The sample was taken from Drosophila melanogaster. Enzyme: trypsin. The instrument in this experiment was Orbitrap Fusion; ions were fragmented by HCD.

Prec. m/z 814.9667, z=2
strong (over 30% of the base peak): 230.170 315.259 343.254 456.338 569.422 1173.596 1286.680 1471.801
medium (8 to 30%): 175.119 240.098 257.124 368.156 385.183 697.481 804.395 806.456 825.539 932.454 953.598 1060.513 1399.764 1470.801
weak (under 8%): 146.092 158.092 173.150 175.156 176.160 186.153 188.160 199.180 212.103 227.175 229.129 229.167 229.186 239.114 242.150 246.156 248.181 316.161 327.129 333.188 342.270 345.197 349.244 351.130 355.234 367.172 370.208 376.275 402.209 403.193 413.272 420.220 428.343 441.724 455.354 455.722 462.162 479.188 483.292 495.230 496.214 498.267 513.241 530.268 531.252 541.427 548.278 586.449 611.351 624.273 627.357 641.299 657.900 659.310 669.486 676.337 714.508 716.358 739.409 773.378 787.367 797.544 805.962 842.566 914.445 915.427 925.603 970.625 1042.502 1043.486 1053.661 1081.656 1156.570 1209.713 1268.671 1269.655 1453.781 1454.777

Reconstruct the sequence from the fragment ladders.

The precursor appears at m/z 814.9667 with charge 2+; its neutral mass is 1627.919 Da.

The y ions, taken from the C-terminus, build up from water plus a proton (19.018):
y1 175.119: +156.101 = R
y2 246.156: +71.037 = A
y3 333.188: +87.032 = S
y4 420.220: +87.032 = S
y5 548.278: +128.058 = Q
y6 676.337: +128.059 = Q
y7 804.395: +128.058 = Q
y8 932.454: +128.059 = Q
y9 1060.513: +128.059 = Q
y10 1173.596: +113.083 = L/I
y11 1286.680: +113.084 = L/I
From the end of the y ladder to the whole peptide (MH+): 342.25 = L/I with the terminal +229.16

Beginning at a proton (1.007), read the b ions from the N-terminus:
b1 343.254: +342.247 = L/I with the terminal +229.16
b2 456.338: +113.084 = L/I
b3 569.422: +113.084 = L/I
b4 697.481: +128.059 = Q
b5 825.539: +128.058 = Q
b6 953.598: +128.059 = Q
b7 1081.656: +128.058 = Q
b8 1209.713: +128.057 = Q

The spectrum is assigned to (tmt)-ILLQQQQQSSAR, calculated mass 1627.921 Da. The masses do not tell L from I, so that choice is not read from the ladders.

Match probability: 99%
Explained peaks: 175.12 = y1; 246.16 = y2; 333.19 = y3; 420.22 = y4; 548.28 = y5; 676.34 = y6; 804.40 = y7; 932.45 = y8; 1060.51 = y9; 1173.60 = y10; 1286.68 = y11; 343.25 = b1; 456.34 = b2; 569.42 = b3; 697.48 = b4; 825.54 = b5; 953.60 = b6; 1081.66 = b7; 1209.71 = b8; 158.09 = y1-NH3; 229.13 = y2-NH3; 316.16 = y3-NH3; 402.21 = y4-H2O; 403.19 = y4-NH3; 530.27 = y5-H2O; 531.25 = y5-NH3; 659.31 = y6-NH3; 787.37 = y7-NH3; 914.45 = y8-H2O; 915.43 = y8-NH3; 1042.50 = y9-H2O; 1043.49 = y9-NH3; 1156.57 = y10-NH3; 1268.67 = y11-H2O; 1269.66 = y11-NH3; 315.26 = a1; 428.34 = a2; 541.43 = a3; 669.49 = a4; 797.54 = a5; 925.60 = a6; 1053.66 = a7; 805.96 = parent-H2O^2+; 806.46 = parent-NH3^2+; 199.18 = internal LL-CO; 227.18 = internal LL; 242.15 = internal LQ; 257.12 = internal QQ; 355.23 = internal LLQ; 370.21 = internal LQQ; 385.18 = internal QQQ; 483.29 = internal LLQQ; 498.27 = internal LQQQ; 513.24 = internal QQQQ; 230.17 = tag ion